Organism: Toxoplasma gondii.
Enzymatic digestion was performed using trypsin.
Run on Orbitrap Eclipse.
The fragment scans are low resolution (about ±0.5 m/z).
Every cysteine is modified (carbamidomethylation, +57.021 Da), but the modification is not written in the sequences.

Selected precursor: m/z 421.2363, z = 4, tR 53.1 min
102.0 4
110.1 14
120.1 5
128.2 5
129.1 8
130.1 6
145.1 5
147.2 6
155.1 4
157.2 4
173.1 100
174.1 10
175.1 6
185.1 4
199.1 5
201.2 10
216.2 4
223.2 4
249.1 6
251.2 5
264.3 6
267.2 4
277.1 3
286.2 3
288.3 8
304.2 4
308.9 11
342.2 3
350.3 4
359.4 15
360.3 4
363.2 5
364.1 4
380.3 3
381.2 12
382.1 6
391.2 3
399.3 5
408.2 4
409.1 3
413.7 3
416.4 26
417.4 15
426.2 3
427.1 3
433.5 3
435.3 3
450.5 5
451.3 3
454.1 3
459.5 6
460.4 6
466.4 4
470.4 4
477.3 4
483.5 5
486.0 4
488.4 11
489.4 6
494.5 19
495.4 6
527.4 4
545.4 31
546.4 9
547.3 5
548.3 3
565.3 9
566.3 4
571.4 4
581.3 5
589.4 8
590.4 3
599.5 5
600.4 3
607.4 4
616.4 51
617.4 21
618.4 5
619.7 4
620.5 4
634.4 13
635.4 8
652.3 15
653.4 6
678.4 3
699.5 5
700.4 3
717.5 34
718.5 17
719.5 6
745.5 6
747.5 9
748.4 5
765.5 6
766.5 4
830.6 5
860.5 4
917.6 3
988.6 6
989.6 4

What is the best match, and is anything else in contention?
{"SLNEHIASLTAELRK": "very strong"}

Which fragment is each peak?
- 110.1: Imm-H
- 129.1: y1-H2O
- 147.2: y1
- 173.1: a2
- 201.2: b2
- 308.9: y5++
- 359.4: y6++
- 416.4: y3
- 527.4: y4-H2O
- 545.4: y4
- 546.4: y4 isotope
- 581.3: b5
- 599.5: y5-NH3
- 616.4: y5
- 617.4: y5 isotope
- 699.5: y6-H2O
- 717.5: y6
- 718.5: y6 isotope
- 747.5: b7-H2O
- 765.5: b7
- 766.5: b7 isotope
- 830.6: y7
- 917.6: y8
- 988.6: y9
- 989.6: y9 isotope

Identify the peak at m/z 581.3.
The ion b5 gives the peak at m/z 581.3; it corresponds to the first 5 residues (SLNEH), charge 1+.

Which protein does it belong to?
Uncharacterized protein (TGME49_239300, S8GG84), residues 635 to 649.